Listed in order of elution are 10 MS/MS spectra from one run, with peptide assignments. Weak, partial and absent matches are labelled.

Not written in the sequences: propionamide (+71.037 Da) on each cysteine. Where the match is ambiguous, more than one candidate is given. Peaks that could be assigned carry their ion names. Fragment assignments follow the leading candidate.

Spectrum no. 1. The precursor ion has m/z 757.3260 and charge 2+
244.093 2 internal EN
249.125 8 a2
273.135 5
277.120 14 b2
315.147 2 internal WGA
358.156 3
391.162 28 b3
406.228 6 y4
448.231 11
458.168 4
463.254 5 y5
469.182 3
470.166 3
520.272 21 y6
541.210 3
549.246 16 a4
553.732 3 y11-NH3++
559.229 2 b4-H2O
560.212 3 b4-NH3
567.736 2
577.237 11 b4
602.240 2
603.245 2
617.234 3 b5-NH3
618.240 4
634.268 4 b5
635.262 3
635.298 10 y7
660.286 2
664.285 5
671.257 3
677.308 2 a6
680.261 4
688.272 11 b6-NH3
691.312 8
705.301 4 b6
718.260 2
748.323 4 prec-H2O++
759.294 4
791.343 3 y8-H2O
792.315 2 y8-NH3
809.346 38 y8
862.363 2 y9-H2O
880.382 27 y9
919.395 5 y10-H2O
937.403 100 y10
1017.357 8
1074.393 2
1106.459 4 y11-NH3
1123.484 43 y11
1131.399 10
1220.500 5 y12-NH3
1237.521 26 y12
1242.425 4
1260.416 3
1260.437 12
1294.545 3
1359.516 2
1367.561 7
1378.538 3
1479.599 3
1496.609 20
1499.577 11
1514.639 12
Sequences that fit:
#1 FENWGACDGGTGTK | very high
Protein match: Midkine (MDK, P21741)
Measured neutral mass: 1512.637 Da

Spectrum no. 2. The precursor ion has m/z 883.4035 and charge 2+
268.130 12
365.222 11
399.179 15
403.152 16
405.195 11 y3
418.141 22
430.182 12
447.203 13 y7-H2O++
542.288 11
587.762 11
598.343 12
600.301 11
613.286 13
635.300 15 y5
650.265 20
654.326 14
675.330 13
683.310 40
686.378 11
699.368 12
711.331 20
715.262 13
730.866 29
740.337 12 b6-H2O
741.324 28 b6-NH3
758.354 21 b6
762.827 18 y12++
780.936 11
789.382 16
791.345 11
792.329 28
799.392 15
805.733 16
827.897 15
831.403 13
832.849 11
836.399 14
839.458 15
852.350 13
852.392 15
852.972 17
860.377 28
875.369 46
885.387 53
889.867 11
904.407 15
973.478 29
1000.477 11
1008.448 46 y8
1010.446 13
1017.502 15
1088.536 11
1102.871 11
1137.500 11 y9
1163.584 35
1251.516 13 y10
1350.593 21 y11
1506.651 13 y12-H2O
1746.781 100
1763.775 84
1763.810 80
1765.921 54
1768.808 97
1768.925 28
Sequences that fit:
#1 QLCVNEPFEETEEK | very high
Protein match: Myotubularin-related protein 10 (MTMR10, Q9NXD2)
Measured neutral mass: 1764.792 Da

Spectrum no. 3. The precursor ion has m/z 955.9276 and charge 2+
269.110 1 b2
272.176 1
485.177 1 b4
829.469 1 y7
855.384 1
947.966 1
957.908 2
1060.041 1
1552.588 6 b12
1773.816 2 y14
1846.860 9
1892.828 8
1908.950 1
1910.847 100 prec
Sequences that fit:
#1 HMSEFM[Oxidation]ECNLNELVK | high
Protein match: Proteasome subunit alpha type-1 (PSMA1, P25786)
Measured neutral mass: 1909.841 Da

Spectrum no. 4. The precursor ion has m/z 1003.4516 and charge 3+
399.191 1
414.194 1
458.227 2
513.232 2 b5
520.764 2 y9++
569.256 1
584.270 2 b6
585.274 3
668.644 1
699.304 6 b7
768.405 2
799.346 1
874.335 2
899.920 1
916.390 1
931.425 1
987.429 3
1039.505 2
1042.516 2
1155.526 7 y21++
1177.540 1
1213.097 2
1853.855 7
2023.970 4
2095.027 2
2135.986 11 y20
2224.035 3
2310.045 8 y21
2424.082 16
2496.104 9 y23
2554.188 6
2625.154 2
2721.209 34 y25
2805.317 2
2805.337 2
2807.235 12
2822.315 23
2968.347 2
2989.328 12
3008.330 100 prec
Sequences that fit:
#1 AESPQADCPSESFSSSSSLPHCLVSEGK | low
Measured neutral mass: 3007.333 Da

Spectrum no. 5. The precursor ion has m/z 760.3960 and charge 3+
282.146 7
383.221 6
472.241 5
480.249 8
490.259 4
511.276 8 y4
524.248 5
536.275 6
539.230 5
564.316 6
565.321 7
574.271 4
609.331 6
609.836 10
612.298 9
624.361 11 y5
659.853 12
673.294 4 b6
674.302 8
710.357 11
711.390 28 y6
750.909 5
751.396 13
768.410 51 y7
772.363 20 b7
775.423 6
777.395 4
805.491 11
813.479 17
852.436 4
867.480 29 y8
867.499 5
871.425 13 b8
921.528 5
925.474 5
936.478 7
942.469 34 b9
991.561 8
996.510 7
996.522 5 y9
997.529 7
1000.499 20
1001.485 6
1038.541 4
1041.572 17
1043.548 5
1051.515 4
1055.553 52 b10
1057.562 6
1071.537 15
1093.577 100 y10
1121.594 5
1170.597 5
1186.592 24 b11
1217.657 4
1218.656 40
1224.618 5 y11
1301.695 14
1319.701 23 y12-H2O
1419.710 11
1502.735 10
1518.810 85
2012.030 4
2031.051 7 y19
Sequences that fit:
#1 TFTGEHVVALMPEVGSLQHAR | very high
Protein match: Ganglioside-induced differentiation-associated protein 1-like 1 (GDAP1L1, Q96MZ0)
Measured neutral mass: 2278.166 Da

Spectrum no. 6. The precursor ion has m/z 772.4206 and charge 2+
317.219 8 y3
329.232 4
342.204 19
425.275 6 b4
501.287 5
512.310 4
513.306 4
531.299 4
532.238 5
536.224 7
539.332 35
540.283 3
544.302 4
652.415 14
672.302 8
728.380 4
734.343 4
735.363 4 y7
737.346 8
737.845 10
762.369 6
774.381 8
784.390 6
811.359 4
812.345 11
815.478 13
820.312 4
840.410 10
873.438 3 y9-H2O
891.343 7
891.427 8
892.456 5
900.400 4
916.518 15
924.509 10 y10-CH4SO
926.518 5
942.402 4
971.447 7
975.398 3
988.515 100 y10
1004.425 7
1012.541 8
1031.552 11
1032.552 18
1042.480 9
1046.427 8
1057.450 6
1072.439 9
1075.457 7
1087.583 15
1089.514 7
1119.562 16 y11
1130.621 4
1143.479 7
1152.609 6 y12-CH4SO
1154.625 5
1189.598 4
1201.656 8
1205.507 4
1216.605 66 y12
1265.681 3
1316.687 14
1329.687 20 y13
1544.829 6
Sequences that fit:
#1 TLLPMPGVM[Oxidation]VGDIGK | high
Protein match: Peroxisomal acyl-coenzyme A oxidase 3 (ACOX3, O15254)
Measured neutral mass: 1542.827 Da

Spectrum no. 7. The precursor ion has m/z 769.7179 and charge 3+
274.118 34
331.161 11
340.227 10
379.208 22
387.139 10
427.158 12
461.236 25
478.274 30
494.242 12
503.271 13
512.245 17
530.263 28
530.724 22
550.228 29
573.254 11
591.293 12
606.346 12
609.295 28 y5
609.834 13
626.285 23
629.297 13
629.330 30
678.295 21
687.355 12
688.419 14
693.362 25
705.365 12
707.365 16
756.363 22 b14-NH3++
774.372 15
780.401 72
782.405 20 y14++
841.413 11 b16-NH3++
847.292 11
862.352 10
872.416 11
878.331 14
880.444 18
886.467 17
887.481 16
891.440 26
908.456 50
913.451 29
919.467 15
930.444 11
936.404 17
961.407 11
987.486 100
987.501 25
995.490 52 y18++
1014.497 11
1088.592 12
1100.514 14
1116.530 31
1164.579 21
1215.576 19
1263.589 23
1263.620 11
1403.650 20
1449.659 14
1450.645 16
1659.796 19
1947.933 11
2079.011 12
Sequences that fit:
#1 VMSEPLSCAARLQAVASM[Oxidation]VEK | low
#2 LFFVMEYVNGGDLMFQIQR | very low
Measured neutral mass: 2306.132 Da

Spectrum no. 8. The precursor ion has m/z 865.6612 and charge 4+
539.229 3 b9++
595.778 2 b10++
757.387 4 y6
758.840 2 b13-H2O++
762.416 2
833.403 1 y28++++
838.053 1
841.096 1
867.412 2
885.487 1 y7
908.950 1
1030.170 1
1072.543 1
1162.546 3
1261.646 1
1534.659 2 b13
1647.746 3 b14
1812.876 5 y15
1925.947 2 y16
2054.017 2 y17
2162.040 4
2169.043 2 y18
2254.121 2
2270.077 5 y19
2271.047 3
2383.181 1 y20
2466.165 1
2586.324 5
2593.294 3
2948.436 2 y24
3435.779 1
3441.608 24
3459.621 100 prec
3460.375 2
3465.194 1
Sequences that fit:
#1 EGSTHNWQHITDQIGMFCFTGLKPEQVER | high
Protein match: Aspartate aminotransferase, mitochondrial (GOT2, P00505)
Measured neutral mass: 3458.616 Da

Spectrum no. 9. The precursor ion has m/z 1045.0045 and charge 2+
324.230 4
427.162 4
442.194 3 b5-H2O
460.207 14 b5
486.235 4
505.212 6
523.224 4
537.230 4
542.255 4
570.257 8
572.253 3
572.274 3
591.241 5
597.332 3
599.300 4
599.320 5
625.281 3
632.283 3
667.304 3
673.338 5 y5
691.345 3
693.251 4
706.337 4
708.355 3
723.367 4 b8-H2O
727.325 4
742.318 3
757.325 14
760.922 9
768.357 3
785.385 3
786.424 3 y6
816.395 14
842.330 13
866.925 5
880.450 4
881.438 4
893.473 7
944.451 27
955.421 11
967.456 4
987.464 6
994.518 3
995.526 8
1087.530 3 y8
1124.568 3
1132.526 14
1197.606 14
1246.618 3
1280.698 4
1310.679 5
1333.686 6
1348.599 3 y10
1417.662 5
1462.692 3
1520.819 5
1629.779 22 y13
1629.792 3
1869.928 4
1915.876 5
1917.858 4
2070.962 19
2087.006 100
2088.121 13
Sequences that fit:
#1 TAADTPAIM[Oxidation]NWDLFFTMK | high
Protein match: Prolyl endopeptidase-like (PREPL, Q4J6C6)
Measured neutral mass: 2087.994 Da

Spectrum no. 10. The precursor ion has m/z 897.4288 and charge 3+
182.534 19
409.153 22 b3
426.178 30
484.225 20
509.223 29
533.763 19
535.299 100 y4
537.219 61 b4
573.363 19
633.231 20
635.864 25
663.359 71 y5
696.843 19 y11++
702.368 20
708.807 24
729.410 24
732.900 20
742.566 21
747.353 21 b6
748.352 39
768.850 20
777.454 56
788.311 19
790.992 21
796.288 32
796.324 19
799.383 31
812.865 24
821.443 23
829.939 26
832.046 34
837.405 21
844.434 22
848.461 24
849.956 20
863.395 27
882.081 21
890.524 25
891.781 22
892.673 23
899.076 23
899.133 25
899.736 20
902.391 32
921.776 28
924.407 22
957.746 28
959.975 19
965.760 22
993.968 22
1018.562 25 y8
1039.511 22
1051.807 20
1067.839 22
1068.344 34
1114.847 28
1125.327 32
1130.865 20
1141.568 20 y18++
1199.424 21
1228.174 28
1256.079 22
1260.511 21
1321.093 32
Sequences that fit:
#1 SCFQPLFQFEDMQEIIQNFVR | high
Protein match: Protein NDRG2 (NDRG2, Q9UN36)
Measured neutral mass: 2689.265 Da

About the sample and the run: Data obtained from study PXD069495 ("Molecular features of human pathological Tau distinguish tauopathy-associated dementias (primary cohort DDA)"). Organism: Homo sapiens. Sample conditions: material: cerebral cortex; clinical group: Alzheimer disease; extract: sarkosyl-insoluble fraction. Protease for the digest: trypsin. Data were collected on timsTOF Pro.